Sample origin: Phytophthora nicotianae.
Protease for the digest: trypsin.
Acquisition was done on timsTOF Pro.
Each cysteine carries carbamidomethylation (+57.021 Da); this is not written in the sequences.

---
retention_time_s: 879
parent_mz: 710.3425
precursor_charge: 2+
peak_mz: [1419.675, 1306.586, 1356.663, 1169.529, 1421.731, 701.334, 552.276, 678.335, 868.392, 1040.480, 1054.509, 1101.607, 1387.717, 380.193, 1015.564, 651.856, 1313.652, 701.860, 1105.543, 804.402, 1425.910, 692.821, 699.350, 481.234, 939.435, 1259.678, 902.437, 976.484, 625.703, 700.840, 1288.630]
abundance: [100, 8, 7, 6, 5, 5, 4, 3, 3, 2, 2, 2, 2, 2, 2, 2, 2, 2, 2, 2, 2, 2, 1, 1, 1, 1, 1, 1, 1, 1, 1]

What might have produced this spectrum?
LHETAFM(+15.99)GN(+0.98)GLGR
Match confidence: fairly confident, 85%
Other possibilities: none close

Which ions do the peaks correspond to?
y8 at 868.392; y9 at 939.435; y10 at 1040.480; y11 at 1169.529; y12 at 1306.586; b3 at 380.193; b4 at 481.234; b5 at 552.276; b6 at 699.350; y8-CH4SO at 804.402; y10-CH4SO at 976.484; precursor-CH4SO++ at 678.335; precursor-H2O++ at 701.334; precursor at 1419.675

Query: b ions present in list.
b3, b4, b5 and b6.

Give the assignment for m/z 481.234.
Ion b4 is the peak at m/z 481.234: the first 4 residues (LHET), charge 1+.

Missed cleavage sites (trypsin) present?
Missed cleavages: none.

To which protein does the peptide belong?
mitochondrial processing peptidase (L915_07832, W2GXQ1), residues 175 to 187; it is shared, with other genes numbering 1.